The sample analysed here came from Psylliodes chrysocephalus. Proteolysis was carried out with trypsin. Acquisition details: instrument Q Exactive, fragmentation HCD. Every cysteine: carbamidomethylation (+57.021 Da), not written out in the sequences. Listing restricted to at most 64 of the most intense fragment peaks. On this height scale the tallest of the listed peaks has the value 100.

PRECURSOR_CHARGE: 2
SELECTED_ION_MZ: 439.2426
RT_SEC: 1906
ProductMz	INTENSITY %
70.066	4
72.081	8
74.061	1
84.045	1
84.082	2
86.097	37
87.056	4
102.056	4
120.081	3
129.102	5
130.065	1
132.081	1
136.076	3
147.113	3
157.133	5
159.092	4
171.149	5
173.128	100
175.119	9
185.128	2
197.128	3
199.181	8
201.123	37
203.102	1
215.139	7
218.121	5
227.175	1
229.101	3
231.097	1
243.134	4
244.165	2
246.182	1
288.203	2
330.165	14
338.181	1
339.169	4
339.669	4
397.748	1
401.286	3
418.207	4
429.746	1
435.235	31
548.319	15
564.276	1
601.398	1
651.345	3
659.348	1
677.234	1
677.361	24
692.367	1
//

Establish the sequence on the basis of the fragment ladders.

The neutral mass is 876.471 Da for the 2+ precursor at m/z 439.2426.

y series, read from the C-terminus, beginning at water plus a proton (19.018):
y1 175.119: +156.101 = R
y2 338.181: +163.062 = Y
y3 435.235: +97.054 = P
y4 548.319: +113.084 = L/I
y5 677.361: +129.042 = E
Last y ion to whole peptide (MH+): 200.12 = possibly L/I + S, or T + V (order not shown)

For the b series, read from the N-terminus and start from a proton (1.007):
b2 201.123: +200.116 = possibly L/I + S, or T + V (order not shown)
b3 330.165: +129.042 = E

Reading, N- to C-terminus: <200.116>ELPYR (unresolved stretches are given as masses). Leu and Ile weigh the same, so both are written L.

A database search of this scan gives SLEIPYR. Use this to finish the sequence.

200.116 = SL (calculated 200.116)
Calculated mass 876.471 Da; observed 876.471 Da.

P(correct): 90%
Assigned peaks: 70.07 [imm(P)], 84.05 [imm(E-H2O)], 86.10 [imm(L/I)], 102.06 [imm(E)], 136.08 [imm(Y)], 173.13 [a2], 175.12 [y1], 201.12 [b2], 215.14 [internal LE-CO], 243.13 [internal LE], 330.17 [b3], 338.18 [y2], 418.21 [y3-NH3], 435.24 [y3], 548.32 [y4], 659.35 [y5-H2O], 677.36 [y5]